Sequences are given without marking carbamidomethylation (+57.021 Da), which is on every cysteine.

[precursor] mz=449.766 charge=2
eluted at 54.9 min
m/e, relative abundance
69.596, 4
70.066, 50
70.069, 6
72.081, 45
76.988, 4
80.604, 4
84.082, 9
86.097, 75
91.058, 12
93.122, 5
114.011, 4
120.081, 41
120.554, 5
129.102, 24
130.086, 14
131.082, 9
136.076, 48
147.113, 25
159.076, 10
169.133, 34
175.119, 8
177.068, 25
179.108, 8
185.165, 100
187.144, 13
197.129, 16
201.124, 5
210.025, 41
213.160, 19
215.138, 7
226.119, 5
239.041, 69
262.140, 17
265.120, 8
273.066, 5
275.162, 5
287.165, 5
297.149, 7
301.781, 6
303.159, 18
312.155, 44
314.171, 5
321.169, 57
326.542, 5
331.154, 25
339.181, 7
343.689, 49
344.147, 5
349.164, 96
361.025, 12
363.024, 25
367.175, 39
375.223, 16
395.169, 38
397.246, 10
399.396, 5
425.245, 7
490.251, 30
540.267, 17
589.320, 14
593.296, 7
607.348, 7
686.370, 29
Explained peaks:
  185.17 a2
  86.10 imm. L/I
  70.07 imm. P
  343.69 y6^2
  72.08 imm. V
  312.16 int PVD
  490.25 y4
  686.37 y6
  147.11 y1
  129.10 y1-H2O
  213.16 b2
  262.14 y2
  540.27 int PVDLD
  375.22 y3
  589.32 y5
  130.09 y1-NH3
  84.08 imm. K-NH3
  344.15 int DLD
Likeliest peptide: VLPVDLDK (0.99)
PTMs: none | Elemental formula: C41H71N9O13 | Calculated monoisotopic mass: 897.5171 Da | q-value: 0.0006 | Organism: Mus musculus

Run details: Organisms in this study: Bos taurus and Mus musculus. Digested with trypsin. Instrument and fragmentation method: Q Exactive HF, HCD.